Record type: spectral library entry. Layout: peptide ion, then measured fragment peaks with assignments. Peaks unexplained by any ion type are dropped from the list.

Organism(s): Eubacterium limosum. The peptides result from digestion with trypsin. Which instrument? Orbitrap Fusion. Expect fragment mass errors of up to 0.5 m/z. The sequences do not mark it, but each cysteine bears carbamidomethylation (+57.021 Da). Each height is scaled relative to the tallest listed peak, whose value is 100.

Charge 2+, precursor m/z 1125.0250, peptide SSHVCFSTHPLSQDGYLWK
411.32 | 4% (b4); 446.26 | 5% (y3); 571.30 | 6% (b5); 666.38 | 37% (y5); 667.47 | 13% (y5+i); 718.24 | 8% (b6);
781.44 | 6% (y6); 805.40 | 7% (b7); 806.53 | 4% (b7+i); 878.35 | 7% (a8); 902.48 | 14% (b16^2); 958.89 | 35% (b17^2);
996.66 | 13% (y8); 1025.53 | 29% (b9-H2O); 1038.33 | 61% (y17^2); 1043.46 | 65% (b9); 1044.51 | 28% (b9+i); 1052.25 | 74% (b18^2);
1109.59 | 5% (y9); 1116.26 | 25% (parent-H2O^2); 1188.68 | 6% (y10-H2O); 1206.72 | 100% (y10); 1207.72 | 54% (y10+i); 1253.58 | 21% (b11);
1254.68 | 6% (b11+i); 1325.66 | 7% (y11-H2O); 1343.68 | 25% (y11); 1344.73 | 19% (y11+i); 1444.60 | 11% (y12); 1531.88 | 22% (y13);
1532.88 | 15% (y13+i); 1583.71 | 57% (b14); 1584.68 | 46% (b14+i); 1678.94 | 11% (y14); 1679.82 | 11% (y14+i); 1839.06 | 11% (y15);
1839.96 | 14% (y15+i); 1917.01 | 20% (b17); 1917.95 | 13% (b17+i)
Conf.: firm, 99%

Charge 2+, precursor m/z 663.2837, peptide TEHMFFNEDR
290.20 | 4% (y2); 368.19 | 10% (b3); 499.20 | 7% (b4); 500.17 | 2% (b4+i); 533.22 | 7% (y4); 548.50 | 100% (y8^2);
646.29 | 8% (b5); 647.39 | 3% (b5+i); 654.07 | 24% (parent-H2O^2); 680.31 | 15% (y5); 681.35 | 4% (y5+i); 793.39 | 5% (b6);
794.52 | 2% (b6+i); 827.42 | 30% (y6); 828.38 | 12% (y6+i); 907.50 | 6% (b7); 958.43 | 20% (y7); 959.43 | 9% (y7+i);
1036.51 | 4% (b8); 1037.51 | 2% (b8+i); 1095.46 | 4% (y8); 1096.54 | 2% (y8+i); 1151.62 | 4% (b9)
Conf.: firm, 99%

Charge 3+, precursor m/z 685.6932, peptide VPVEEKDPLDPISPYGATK
425.31 | 2% (b4); 467.45 | 39% (y9^2); 504.41 | 11% (b9^2); 525.04 | 10% (y10^2); 554.38 | 3% (b5); 562.00 | 100% (b10^2);
610.56 | 3% (b11^2); 630.04 | 4% (y12^2); 636.40 | 13% (y6); 637.44 | 4% (y6+i); 653.00 | 72% (y18^3); 667.09 | 19% (b12^2);
723.43 | 29% (y7); 724.43 | 11% (y7+i); 751.63 | 2% (y14^2); 797.47 | 4% (b7); 798.41 | 2% (b7+i); 816.14 | 7% (y15^2);
836.52 | 6% (y8); 837.56 | 2% (y8+i); 880.70 | 16% (y16^2); 930.25 | 27% (y17^2); 933.59 | 63% (y9); 934.57 | 28% (y9+i);
955.17 | 2% (b18^2); 978.69 | 5% (y18^2); 1007.59 | 7% (b9); 1008.59 | 4% (b9+i); 1048.55 | 8% (y10); 1049.53 | 4% (y10+i);
1122.64 | 21% (b10); 1123.64 | 10% (b10+i)
Conf.: firm, 99%

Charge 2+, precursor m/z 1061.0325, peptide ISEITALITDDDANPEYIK
423.37 | 11% (y3); 597.37 | 22% (b6-H2O); 649.38 | 100% (y5); 650.43 | 35% (y5+i); 710.51 | 14% (b7-H2O); 728.55 | 38% (b7);
763.42 | 39% (y6); 764.54 | 24% (y6+i); 823.55 | 23% (b8-H2O); 834.54 | 14% (y7); 841.53 | 41% (b8); 842.64 | 18% (b8+i);
924.55 | 31% (b9-H2O); 1052.39 | 23% (parent-H2O^2); 1179.49 | 54% (y10); 1180.65 | 40% (y10+i); 1280.66 | 90% (y11); 1281.63 | 78% (y11+i);
1287.71 | 11% (b12); 1358.76 | 36% (b13); 1359.65 | 18% (b13+i); 1393.72 | 45% (y12); 1394.61 | 34% (y12+i); 1454.85 | 21% (b14-H2O);
1455.81 | 28% (b14-NH3); 1472.86 | 93% (b14); 1473.89 | 54% (b14+i); 1506.93 | 30% (y13); 1507.87 | 22% (y13+i); 1678.93 | 20% (y15);
1698.88 | 20% (b16); 1699.89 | 14% (b16+i); 1862.02 | 24% (b17); 1863.04 | 17% (b17+i); 1975.14 | 22% (b18); 1976.08 | 20% (b18+i)
Conf.: firm, 99%